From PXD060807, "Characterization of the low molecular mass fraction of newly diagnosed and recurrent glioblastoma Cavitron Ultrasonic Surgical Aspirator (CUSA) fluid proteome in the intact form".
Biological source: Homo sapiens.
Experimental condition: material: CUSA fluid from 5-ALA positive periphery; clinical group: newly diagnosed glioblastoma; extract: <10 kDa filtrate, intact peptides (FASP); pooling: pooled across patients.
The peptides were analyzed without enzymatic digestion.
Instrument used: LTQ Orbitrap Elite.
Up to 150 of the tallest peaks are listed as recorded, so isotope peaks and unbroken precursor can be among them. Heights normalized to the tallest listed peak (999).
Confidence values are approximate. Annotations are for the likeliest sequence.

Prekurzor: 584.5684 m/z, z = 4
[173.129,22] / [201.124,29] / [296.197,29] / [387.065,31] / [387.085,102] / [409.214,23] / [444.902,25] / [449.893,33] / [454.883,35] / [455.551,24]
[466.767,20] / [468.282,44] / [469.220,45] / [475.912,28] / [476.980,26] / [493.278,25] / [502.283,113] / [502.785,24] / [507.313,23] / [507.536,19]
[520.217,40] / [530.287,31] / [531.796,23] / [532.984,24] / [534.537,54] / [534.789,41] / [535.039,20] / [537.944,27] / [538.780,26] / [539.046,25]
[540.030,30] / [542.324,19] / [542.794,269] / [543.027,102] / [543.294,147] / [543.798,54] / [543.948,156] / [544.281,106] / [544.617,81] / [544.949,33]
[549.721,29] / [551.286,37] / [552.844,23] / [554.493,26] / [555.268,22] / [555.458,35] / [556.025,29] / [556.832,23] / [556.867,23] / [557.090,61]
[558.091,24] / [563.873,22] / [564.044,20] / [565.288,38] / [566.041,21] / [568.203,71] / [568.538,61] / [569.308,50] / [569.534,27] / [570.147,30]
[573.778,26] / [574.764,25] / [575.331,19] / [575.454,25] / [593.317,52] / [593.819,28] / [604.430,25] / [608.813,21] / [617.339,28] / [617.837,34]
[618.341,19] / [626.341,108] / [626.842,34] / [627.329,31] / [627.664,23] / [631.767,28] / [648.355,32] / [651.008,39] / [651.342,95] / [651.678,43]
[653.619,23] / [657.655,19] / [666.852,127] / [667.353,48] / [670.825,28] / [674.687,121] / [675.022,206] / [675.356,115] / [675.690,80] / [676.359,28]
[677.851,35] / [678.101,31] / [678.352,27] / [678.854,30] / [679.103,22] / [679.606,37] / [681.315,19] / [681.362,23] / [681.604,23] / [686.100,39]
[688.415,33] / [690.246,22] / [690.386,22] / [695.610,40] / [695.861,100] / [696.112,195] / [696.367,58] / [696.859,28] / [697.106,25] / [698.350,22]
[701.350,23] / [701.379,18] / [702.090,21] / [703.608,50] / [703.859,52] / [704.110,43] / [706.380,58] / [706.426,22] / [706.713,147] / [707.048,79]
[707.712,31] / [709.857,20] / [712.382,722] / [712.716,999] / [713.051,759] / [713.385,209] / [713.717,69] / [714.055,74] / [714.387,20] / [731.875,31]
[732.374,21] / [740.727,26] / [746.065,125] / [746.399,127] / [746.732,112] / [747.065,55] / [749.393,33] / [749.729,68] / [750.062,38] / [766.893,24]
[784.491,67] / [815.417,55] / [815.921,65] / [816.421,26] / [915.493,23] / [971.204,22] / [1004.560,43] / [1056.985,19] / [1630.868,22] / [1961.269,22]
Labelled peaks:
542.79,y10 2+
593.32,y11 2+ +T
666.85,y12 2+ +F
444.90,y12 3+
766.89,y14 2+ +AE
815.42,y15 2+ +P
543.95,y15 3+
627.33,y17 3+ +HL
651.01,y18 3+ +A
674.69,y19 3+ +A
712.38,y20 3+ +L
534.54,y20 4+
746.07,y21 3+ +T
201.12,b2 +VT
706.43,b7
502.28,b10 2+ +PAE
626.34,b12 2+ +FT
681.36,b20 3+
296.20,b3-H2O
575.33,b6-H2O
688.42,b7-H2O
493.28,b10-H2O 2+
617.34,b12-H2O 2+
701.38,b14-H2O 2+
173.13,a2
502.79,b10 2+ 13C
534.79,y20 4+ 13C
535.04,y20 4+ 13C2
543.29,y10 2+ 13C
543.80,y10 2+ 13C2
544.28,y15 3+ 13C
544.62,y15 3+ 13C2
544.95,y15 3+ 13C3
593.82,y11 2+ 13C
617.84,b12-H2O 2+ 13C
618.34,b12-H2O 2+ 13C2
626.84,b12 2+ 13C
627.66,y17 3+ 13C
667.35,y12 2+ 13C
675.02,y19 3+ 13C
675.36,y19 3+ 13C2
675.69,y19 3+ 13C3
712.72,y20 3+ 13C
713.05,y20 3+ 13C2
713.39,y20 3+ 13C3
746.40,y21 3+ 13C
746.73,y21 3+ 13C2
747.07,y21 3+ 13C3
815.92,y15 2+ 13C
816.42,y15 2+ 13C2
Best hit: VTLAAHLPAEFTPAVHASLDKF (confidence 99%)
Mods: none; Precursor mass error: +3.1 ppm; Share of listed intensity explained: 60%; Backbone bonds with an ion: 11 of 21; From protein: Hemoglobin subunit alpha (HBA1, P69905); Location: 108-129; Protein's organism: Homo sapiens; Residues whose order the peaks leave open: H6-L7, A9-E10, P13-D20, K21-F22